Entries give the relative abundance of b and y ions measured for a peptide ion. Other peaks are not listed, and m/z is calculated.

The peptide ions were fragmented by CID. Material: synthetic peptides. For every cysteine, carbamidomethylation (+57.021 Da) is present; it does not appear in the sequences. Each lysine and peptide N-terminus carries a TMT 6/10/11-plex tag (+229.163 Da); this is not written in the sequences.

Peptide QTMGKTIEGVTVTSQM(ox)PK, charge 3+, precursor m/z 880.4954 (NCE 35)
358.229   9 <b1>
376.276   27 <y1>
473.328   100 <y2>
553.326   18 <b6^2>
609.868   27 <b7^2>
620.364   45 <y3>
646.858   18 <y10^2>
674.389   91 <b8^2>
702.900   45 <b9^2>
748.422   9 <y4>
752.434   100 <b10^2>
802.958   73 <b11^2>
818.445   9 <y13^2>
835.455   45 <y5>
852.492   73 <b12^2>
903.016   64 <b13^2>
936.502   45 <y6>
946.532   27 <b14^2>
997.074   9 <y14^2>
1010.561   73 <b15^2>
1035.571   9 <y7>
1084.079   55 <b16^2>
1136.618   18 <y8>
1141.629   55 <y17^2>
1292.708   18 <y10>
1347.771   18 <b8>
1604.908   18 <b11>

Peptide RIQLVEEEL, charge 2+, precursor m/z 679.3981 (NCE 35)
370.753   7 <b4^2>
386.271   5 <b1>
420.287   11 <b5^2>
484.808   51 <b6^2>
499.355   3 <b2>
519.230   1 <y4>
549.329   71 <b7^2>
613.851   100 <b8^2>
618.298   2 <y5>
627.414   7 <b3>
740.498   7 <b4>
839.566   18 <b5>
968.609   12 <b6>
1097.652   11 <b7>
1226.694   3 <b8>

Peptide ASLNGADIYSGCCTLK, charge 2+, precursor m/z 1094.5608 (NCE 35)
376.276   14 <y1>
388.239   6 <b2>
489.360   6 <y2>
501.323   10 <b3>
590.407   4 <y3>
615.366   16 <b4>
672.388   10 <b5>
743.425   12 <b6>
750.438   8 <y4>
858.452   100 <b7>
910.469   6 <y5>
967.490   22 <y6>
971.536   37 <b8>
1054.522   61 <y7>
1134.599   20 <b9>
1217.586   45 <y8>
1221.631   8 <b10>
1278.653   4 <b11>
1330.670   63 <y9>
1445.697   14 <y10>
1516.734   6 <y11>
1573.755   18 <y12>
1598.714   2 <b13>
1687.798   12 <y13>
1699.762   4 <b14>
1800.882   4 <y14>
1812.846   6 <b15>
1887.914   2 <y15>

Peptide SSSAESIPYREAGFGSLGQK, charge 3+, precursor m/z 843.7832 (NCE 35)
317.202   5 <b1>
376.276   26 <y1>
404.234   7 <b2>
491.266   8 <b3>
504.334   8 <y2>
547.314   5 <y9^2>
561.356   20 <y3>
562.303   16 <b4>
654.343   16 <b10^2>
674.440   11 <y4>
689.886   5 <y11^2>
691.346   38 <b5>
718.865   15 <b11^2>
754.383   15 <b12^2>
761.472   21 <y5>
771.417   7 <y12^2>
778.378   26 <b6>
782.894   11 <b13^2>
818.493   25 <y6>
819.944   56 <y13^2>
856.428   10 <b14^2>
876.486   11 <y14^2>
884.939   8 <b15^2>
891.462   34 <b7>
920.002   100 <y15^2>
928.455   16 <b16^2>
965.562   8 <y7>
984.997   31 <b17^2>
988.515   3 <b8>
1013.508   5 <b18^2>
1020.042   11 <y17^2>
1022.583   15 <y8>
1063.558   26 <y18^2>
1077.537   20 <b19^2>
1093.620   16 <y9>
1107.074   18 <y19^2>
1151.578   25 <b9>
1222.663   10 <y10>
1507.759   2 <b12>
1638.880   3 <y13>

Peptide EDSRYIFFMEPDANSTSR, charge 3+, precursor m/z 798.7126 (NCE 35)
359.213   9 <b1>
424.199   3 <y8^2>
440.722   3 <b5^2>
450.231   2 <y4>
474.240   42 <b2>
488.720   3 <y9^2>
497.264   4 <b6^2>
554.240   2 <y10^2>
561.272   4 <b3>
564.274   3 <y5>
570.798   9 <b7^2>
627.775   3 <y11^2>
635.311   58 <y6>
644.332   17 <b8^2>
701.309   3 <y12^2>
709.852   23 <b9^2>
717.373   19 <b4>
750.338   11 <y7>
757.851   8 <y13^2>
774.374   82 <b10^2>
822.900   3 <b11^2>
839.383   3 <y14^2>
847.390   46 <y8>
880.436   73 <b5>
915.932   4 <b13^2>
917.433   2 <y15^2>
960.949   100 <y16^2>
972.954   9 <b14^2>
976.433   15 <y9>
993.520   3 <b6>
1016.470   5 <b15^2>
1018.463   5 <y17^2>
1066.993   3 <b16^2>
1107.474   9 <y10>
1110.510   16 <b17^2>
1140.589   3 <b7>
1254.542   5 <y11>
1287.657   5 <b8>
1401.610   1 <y12>
1418.698   2 <b9>
1547.740   2 <b10>

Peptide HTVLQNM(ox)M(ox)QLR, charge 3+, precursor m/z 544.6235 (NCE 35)
175.119   10 <y1>
234.642   3 <b2^2>
282.152   3 <y4^2>
284.176   18 <b3^2>
288.203   21 <y2>
340.718   23 <b4^2>
355.670   10 <y5^2>
367.229   7 <b1>
404.748   40 <b5^2>
412.691   22 <y6^2>
416.262   14 <y3>
461.769   15 <b6^2>
468.277   37 <b2>
476.721   15 <y7^2>
533.263   100 <y8^2>
535.287   25 <b7^2>
563.297   16 <y4>
567.345   56 <b3>
582.797   3 <y9^2>
608.804   8 <b8^2>
672.834   21 <b9^2>
680.429   34 <b4>
710.332   15 <y5>
729.376   34 <b10^2>
808.488   11 <b5>
824.375   30 <y6>
922.531   3 <b6>
952.434   12 <y7>
1065.518   4 <y8>

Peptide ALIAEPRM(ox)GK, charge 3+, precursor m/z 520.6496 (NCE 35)
417.247   100 <y5^2>
490.808   4 <b7^2>
598.413   4 <b4>
727.455   49 <b5>

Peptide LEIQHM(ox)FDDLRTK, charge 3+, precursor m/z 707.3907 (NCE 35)
373.758   100 <y4^2>
431.271   30 <y5^2>
687.832   30 <b9^2>
824.938   10 <y11^2>
1259.629   10 <b8>
1374.656   20 <b9>

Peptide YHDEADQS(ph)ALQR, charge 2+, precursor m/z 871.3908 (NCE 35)
303.178   3 <y2>
393.234   12 <b1>
416.262   8 <y3>
449.195   2 <y7^2>
480.717   3 <b6^2>
484.714   7 <y8^2>
487.299   24 <y4>
530.292   16 <b2>
544.746   2 <b7^2>
549.235   3 <y9^2>
606.748   2 <y10^2>
628.245   7 <b8^2>
645.319   82 <b3>
654.297   7 <y5>
663.764   1 <b9^2>
675.278   4 <y11^2>
720.306   6 <b10^2>
774.362   38 <b4>
782.356   19 <y6>
784.335   10 <b11^2>
845.399   19 <b5>
897.383   5 <y7>
960.426   100 <b6>
968.420   9 <y8>
1088.485   7 <b7>
1097.462   13 <y9>
1212.489   7 <y10>
1349.548   6 <y11>
1439.604   4 <b10>
1567.663   9 <b11>

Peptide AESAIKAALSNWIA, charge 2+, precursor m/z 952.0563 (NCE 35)
301.207   1 <b1>
430.250   4 <b2>
517.282   3 <b3>
565.353   4 <b7^2>
588.319   7 <b4>
600.871   14 <b8^2>
601.858   3 <y9^2>
657.413   31 <b9^2>
658.400   5 <y10^2>
701.403   19 <b5>
703.377   2 <y6>
737.435   1 <y12^2>
757.951   59 <b11^2>
774.414   1 <y7>
801.956   2 <y13^2>
845.452   2 <y8>
850.990   100 <b12^2>
907.532   98 <b13^2>
1058.661   6 <b6>
1129.698   6 <b7>
1200.735   5 <b8>
1202.709   4 <y9>
1313.819   6 <b9>
1315.794   2 <y10>
1386.831   2 <y11>
1400.851   2 <b10>
1473.863   2 <y12>

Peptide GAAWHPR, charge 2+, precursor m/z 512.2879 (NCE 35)
175.119   11 <y1>
272.172   29 <y2>
287.192   7 <b1>
298.159   1 <y4^2>
358.229   13 <b2>
369.196   2 <y6^2>
376.706   99 <b5^2>
409.231   10 <y3>
425.232   11 <b6^2>
429.266   29 <b3>
595.310   13 <y4>
615.345   49 <b4>
666.347   14 <y5>
737.384   8 <y6>
752.404   100 <b5>
849.457   8 <b6>

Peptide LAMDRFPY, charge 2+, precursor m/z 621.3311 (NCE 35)
279.134   36 <y2>
343.254   22 <b1>
349.169   1 <y5^2>
408.734   100 <b5^2>
414.291   15 <b2>
414.689   5 <y6^2>
426.202   12 <y3>
450.208   1 <y7^2>
482.268   80 <b6^2>
530.794   19 <b7^2>
545.332   10 <b3>
582.303   70 <y4>
660.359   79 <b4>
697.330   6 <y5>
816.460   13 <b5>
828.371   16 <y6>
899.408   44 <y7>
963.528   3 <b6>

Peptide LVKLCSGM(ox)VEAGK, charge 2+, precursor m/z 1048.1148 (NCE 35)
376.276   100 <y1>
504.334   50 <y3>
799.581   100 <b3>
912.665   50 <b4>

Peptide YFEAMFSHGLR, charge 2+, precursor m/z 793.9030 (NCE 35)
288.203   2 <y2>
345.224   10 <y3>
393.234   40 <b1>
424.216   2 <y7^2>
459.734   1 <y8^2>
482.283   12 <y4>
540.302   20 <b2>
569.315   17 <y5>
597.790   4 <y10^2>
621.794   16 <b8^2>
650.305   99 <b9^2>
669.345   84 <b3>
706.847   24 <b10^2>
716.384   45 <y6>
740.382   38 <b4>
847.424   26 <y7>
871.422   42 <b5>
918.461   100 <y8>
1018.491   31 <b6>
1047.504   41 <y9>
1105.523   35 <b7>
1194.572   86 <y10>
1242.582   5 <b8>
1299.603   11 <b9>
1412.687   25 <b10>